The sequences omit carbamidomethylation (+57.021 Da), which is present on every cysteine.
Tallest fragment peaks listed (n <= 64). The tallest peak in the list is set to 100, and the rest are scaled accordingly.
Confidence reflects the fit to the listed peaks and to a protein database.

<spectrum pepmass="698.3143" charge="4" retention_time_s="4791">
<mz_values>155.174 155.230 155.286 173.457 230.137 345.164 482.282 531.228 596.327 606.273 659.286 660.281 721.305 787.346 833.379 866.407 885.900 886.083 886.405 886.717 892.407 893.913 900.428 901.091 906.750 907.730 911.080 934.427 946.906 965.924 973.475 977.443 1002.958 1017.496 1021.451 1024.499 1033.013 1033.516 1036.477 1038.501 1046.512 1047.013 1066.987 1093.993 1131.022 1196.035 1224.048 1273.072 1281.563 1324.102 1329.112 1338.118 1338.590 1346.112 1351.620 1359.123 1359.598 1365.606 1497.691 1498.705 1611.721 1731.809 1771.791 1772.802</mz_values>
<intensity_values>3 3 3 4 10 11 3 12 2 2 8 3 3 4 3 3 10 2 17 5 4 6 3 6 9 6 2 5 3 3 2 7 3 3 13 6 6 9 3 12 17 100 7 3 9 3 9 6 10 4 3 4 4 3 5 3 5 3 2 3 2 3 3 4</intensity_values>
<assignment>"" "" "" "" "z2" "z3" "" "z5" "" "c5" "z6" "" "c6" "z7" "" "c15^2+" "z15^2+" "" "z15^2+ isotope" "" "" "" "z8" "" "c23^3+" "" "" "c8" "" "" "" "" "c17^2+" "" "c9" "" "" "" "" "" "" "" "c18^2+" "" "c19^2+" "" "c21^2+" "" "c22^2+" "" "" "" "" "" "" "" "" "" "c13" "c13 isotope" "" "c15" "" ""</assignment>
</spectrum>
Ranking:
  ETETQDRGSEPHLAYCLQQEGDRA - 0.99
Modifications: only the fixed ones; Calculated monoisotopic mass: 2789.2311 Da; Intensity explained: 36%; Source protein: Sphingomyelin phosphodiesterase 2 (Smpd2, O70572); Residues: 396-419; Observed mass: 2789.228 Da

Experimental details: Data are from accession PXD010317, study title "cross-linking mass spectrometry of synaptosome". The sample was taken from Mus musculus. Recorded for this sample: run type: fraction series; strain: C57BL/6; material: hippocampus; extract: synaptosome fraction; treatment: DSSO cross-linking; fraction: SCX fraction 17. The proteins had been digested by trypsin. Fragment spectra were generated by ETD and measured on LTQ Orbitrap Elite.